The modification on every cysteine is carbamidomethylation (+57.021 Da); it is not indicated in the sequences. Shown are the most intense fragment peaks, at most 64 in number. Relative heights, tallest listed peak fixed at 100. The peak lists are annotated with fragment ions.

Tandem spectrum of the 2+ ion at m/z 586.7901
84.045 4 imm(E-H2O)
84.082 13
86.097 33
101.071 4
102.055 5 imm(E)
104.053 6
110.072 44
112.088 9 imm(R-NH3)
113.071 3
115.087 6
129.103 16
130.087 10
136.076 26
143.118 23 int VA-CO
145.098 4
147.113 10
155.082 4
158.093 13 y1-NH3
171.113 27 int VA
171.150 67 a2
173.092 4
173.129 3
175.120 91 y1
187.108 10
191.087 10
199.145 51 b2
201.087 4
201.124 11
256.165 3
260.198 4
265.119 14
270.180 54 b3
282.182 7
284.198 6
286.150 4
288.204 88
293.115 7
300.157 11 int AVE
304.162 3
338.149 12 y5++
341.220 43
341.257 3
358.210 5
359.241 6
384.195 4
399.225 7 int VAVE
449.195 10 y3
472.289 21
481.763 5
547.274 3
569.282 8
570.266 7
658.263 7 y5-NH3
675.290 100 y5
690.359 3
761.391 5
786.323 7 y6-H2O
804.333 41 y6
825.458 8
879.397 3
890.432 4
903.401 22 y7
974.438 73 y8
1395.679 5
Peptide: VVAVEPENCR
Match confidence: 99%
Calculated monoisotopic mass: 1171.5656 Da
Precursor error: +0.1 ppm
Matched intensity: 56%
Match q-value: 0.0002
Organism: Streptomyces rimosus
Precursor neutral mass: 1171.566 Da
Order taken from the database: P6-E7, N8-C9

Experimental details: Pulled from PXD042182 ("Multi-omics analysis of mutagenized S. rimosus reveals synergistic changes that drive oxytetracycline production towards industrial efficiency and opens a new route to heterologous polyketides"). Source species: Streptomyces rimosus subsp. rimosus. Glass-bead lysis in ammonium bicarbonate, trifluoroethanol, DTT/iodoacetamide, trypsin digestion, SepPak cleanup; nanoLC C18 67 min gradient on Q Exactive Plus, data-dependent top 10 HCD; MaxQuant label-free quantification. The sample: material: cells. Enzyme: trypsin. Fragment peaks have been charge-reduced to 1+ wherever their charge could be determined.